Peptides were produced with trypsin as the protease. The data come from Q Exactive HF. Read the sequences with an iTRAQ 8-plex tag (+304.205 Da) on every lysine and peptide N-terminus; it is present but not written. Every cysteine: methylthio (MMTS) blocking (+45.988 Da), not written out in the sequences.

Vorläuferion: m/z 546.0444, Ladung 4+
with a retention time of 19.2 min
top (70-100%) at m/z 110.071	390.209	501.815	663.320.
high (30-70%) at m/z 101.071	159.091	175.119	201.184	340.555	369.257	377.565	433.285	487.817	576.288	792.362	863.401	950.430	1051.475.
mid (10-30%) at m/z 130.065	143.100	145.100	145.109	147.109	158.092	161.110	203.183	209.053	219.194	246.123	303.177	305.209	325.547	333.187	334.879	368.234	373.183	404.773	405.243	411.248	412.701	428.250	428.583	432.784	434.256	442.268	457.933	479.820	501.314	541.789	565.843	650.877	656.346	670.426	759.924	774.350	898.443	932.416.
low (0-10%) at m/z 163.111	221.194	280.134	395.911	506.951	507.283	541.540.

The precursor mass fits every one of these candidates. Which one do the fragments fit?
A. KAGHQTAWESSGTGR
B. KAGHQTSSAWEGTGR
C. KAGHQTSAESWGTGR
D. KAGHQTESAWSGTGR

Candidate C: KAGHQTSAESWGTGR. Count of matched b and y ions: 13 for A, 14 for B, 19 for C and 16 for D.

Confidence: confident, 99%
Fragment ions:
* 175.12 = y1+
* 333.19 = y3+
* 390.21 = y4+
* 576.29 = y5+
* 663.32 = y6+
* 792.36 = y7+
* 863.40 = y8+
* 950.43 = y9+
* 1051.48 = y10+
* 369.26 = b1++
* 404.77 = b2++
* 433.29 = b3++
* 501.82 = b4++
* 334.88 = b4+++
* 565.84 = b5++
* 377.57 = b5+++
* 411.25 = b6+++
* 759.92 = b9++
* 506.95 = b9+++
* 158.09 = y1-NH3+
* 373.18 = y4-NH3+
* 280.13 = y5-NH3++
* 774.35 = y7-H2O+
* 932.42 = y9-H2O+
* 650.88 = b7-H2O++
* 541.54 = precursor-H2O++++
* 541.79 = precursor-NH3++++
* 101.07 = imm. Q
* 110.07 = imm. H
* 159.09 = imm. W
* 305.21 = tag ion
* 507.28 = b9+++ isotope